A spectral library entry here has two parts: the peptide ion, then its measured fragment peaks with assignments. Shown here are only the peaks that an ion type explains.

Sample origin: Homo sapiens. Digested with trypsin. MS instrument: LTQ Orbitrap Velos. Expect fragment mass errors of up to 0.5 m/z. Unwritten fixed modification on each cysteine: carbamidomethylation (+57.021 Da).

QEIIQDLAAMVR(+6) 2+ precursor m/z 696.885
x=258.05, relInt=2, id=b2
x=280.14, relInt=2, id=y2
x=353.13, relInt=3, id=b3-H2O
x=354.20, relInt=4, id=b3-NH3
x=371.17, relInt=4, id=b3
x=411.22, relInt=7, id=y3
x=467.25, relInt=6, id=b4-NH3
x=482.28, relInt=12, id=y4
x=553.33, relInt=9, id=y5
x=687.88, relInt=100, id=precursor-H2O^2+
x=781.38, relInt=15, id=y7
x=894.44, relInt=7, id=b8-NH3
x=909.41, relInt=21, id=y8
x=965.41, relInt=5, id=b9-NH3
x=1022.48, relInt=11, id=y9
x=1113.53, relInt=3, id=b10
Probability correct: 99%

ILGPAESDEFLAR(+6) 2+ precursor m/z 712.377
x=365.14, relInt=3, id=y3
x=422.21, relInt=5, id=y7^2+
x=512.31, relInt=4, id=y4
x=570.86, relInt=29, id=y10^2+
x=599.33, relInt=100, id=y11^2+
x=641.37, relInt=6, id=y5
x=655.58, relInt=42, id=y12^2+
x=703.05, relInt=32, id=precursor-H2O^2+
x=756.37, relInt=7, id=y6
x=757.41, relInt=3, id=y6 isotope
x=843.41, relInt=21, id=y7
x=844.45, relInt=6, id=y7 isotope
x=972.48, relInt=11, id=y8
x=973.47, relInt=3, id=y8 isotope
x=1043.51, relInt=4, id=y9
x=1140.61, relInt=6, id=y10
x=1197.54, relInt=24, id=y11
x=1198.52, relInt=10, id=y11 isotope
Probability correct: 99%

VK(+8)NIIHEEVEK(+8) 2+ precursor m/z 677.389
x=236.10, relInt=7, id=b2
x=266.16, relInt=4, id=y2-H2O
x=267.05, relInt=5, id=y2-NH3
x=284.09, relInt=6, id=y2
x=333.15, relInt=4, id=b3-NH3
x=350.23, relInt=8, id=b3
x=463.26, relInt=13, id=b4
x=495.22, relInt=9, id=y4-NH3
x=512.22, relInt=10, id=y4
x=559.62, relInt=31, id=y9^2+
x=576.35, relInt=17, id=b5
x=627.92, relInt=58, id=y10^2+
x=668.49, relInt=100, id=precursor-H2O^2+
x=713.44, relInt=13, id=b6
x=760.38, relInt=6, id=y6-H2O
x=778.30, relInt=66, id=y6
x=779.31, relInt=21, id=y6 isotope
x=842.41, relInt=10, id=b7
x=843.42, relInt=6, id=b7 isotope
x=891.37, relInt=58, id=y7
x=892.36, relInt=25, id=y7 isotope
x=971.43, relInt=12, id=b8
x=972.44, relInt=5, id=b8 isotope
x=1004.45, relInt=22, id=y8
x=1005.43, relInt=13, id=y8 isotope
x=1070.53, relInt=17, id=b9
x=1071.46, relInt=8, id=b9 isotope
x=1100.45, relInt=4, id=y9-H2O
x=1101.48, relInt=4, id=y9-NH3
x=1118.47, relInt=56, id=y9
x=1119.47, relInt=35, id=y9 isotope
x=1199.51, relInt=18, id=b10
x=1200.50, relInt=13, id=b10 isotope
Probability correct: 99%

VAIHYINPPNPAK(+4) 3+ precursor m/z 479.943
x=143.16, relInt=3, id=a2
x=171.15, relInt=7, id=b2
x=314.23, relInt=89, id=y6^2+
x=371.31, relInt=20, id=y7^2+
x=406.34, relInt=61, id=b7^2+
x=423.43, relInt=20, id=y11^3+
x=530.31, relInt=32, id=y5
x=531.31, relInt=8, id=y5 isotope
x=566.30, relInt=9, id=b5-H2O
x=584.33, relInt=18, id=b5
x=627.37, relInt=74, id=y6
x=628.38, relInt=20, id=y6 isotope
x=634.47, relInt=100, id=y11^2+
x=670.01, relInt=30, id=y12^2+
x=697.38, relInt=24, id=b6
x=741.39, relInt=13, id=y7
x=794.39, relInt=7, id=b7-NH3
x=795.49, relInt=3, id=b7-NH3 isotope
x=811.43, relInt=36, id=b7
x=812.42, relInt=15, id=b7 isotope
Probability correct: 99%